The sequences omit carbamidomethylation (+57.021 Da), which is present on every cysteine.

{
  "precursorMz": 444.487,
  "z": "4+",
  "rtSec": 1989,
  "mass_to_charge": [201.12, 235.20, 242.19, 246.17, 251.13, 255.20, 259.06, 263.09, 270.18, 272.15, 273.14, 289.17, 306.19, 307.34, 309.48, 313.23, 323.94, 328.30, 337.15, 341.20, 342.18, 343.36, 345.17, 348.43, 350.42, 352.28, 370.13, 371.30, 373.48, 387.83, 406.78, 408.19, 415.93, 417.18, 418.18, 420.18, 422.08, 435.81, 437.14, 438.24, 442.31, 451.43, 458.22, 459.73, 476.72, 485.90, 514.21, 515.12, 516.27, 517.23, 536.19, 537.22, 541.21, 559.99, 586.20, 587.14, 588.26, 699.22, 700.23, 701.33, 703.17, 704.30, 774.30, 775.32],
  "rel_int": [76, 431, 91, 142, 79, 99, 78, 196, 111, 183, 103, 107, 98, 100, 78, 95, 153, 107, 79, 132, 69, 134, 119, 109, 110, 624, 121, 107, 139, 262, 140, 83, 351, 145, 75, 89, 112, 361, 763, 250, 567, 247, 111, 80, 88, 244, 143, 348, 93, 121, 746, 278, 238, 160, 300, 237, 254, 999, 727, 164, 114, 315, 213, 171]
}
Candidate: EHIHAIEACGAAGLVVK
Assignment confidence: 0.99
Molecular formula: C77H127N23O23S
Theoretical neutral mass: 1773.9196 Da
Share of listed intensity explained: 26%
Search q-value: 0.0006
Taxon: Bacillus subtilis
Neutral mass: 1773.919 Da
Residues whose order the peaks leave open: E1-H4, I6-E7, C9-G10, V16-K17
Assigned peaks: 246.17: y2; 259.06: b4++; 345.17: y3; 352.28: a3; 415.93: b7++; 442.31: b8-H2O++; 451.43: b8++; 458.22: y4; 515.12: y5; 516.27: y5 isotope; 517.23: b4; 559.99: b10++; 586.20: y6; 588.26: b5

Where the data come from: Species sampled: Bacillus subtilis subsp. subtilis NCIB 3610 = ATCC 6051 = DSM 10. The sample: strain: NCIB 3610; material: pellicle biofilm cells; time: 32 h. For digestion, trypsin was used. The experiment used HCD for fragmentation. The fragment scans are low resolution (about ±0.5 m/z).